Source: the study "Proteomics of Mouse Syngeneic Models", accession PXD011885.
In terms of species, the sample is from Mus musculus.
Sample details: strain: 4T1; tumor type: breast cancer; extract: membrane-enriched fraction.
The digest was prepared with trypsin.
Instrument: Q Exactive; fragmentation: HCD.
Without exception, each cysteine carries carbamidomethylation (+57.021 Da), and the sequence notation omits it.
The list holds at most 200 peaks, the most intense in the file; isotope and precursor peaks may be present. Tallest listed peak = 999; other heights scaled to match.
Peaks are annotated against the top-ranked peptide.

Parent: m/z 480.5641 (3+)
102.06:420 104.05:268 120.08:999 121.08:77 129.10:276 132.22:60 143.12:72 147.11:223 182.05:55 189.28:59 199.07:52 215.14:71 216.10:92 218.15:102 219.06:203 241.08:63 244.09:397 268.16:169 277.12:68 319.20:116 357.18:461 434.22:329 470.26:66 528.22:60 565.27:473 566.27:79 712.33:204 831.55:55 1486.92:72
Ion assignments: 147.11 y1 +K, 218.15 y2 +A, 319.20 y3 +T, 434.22 y4 +D, 565.27 y5 +M, 712.33 y6 +F, 244.09 b2 +NE, 357.18 b3 +L, 470.26 b4 +L, 129.10 y1-H2O, 216.10 a2, 277.12 int. EF, 102.06 imm E, 104.05 imm M, 120.08 imm F, 121.08 imm F iso1, 566.27 y5 iso1
ID: NELLEEFMDTAK, very high, 99%
Mods: none; Molecular formula: C62H98N14O23S; Precursor error: +3.8 ppm; Neutral mass: 1438.670 Da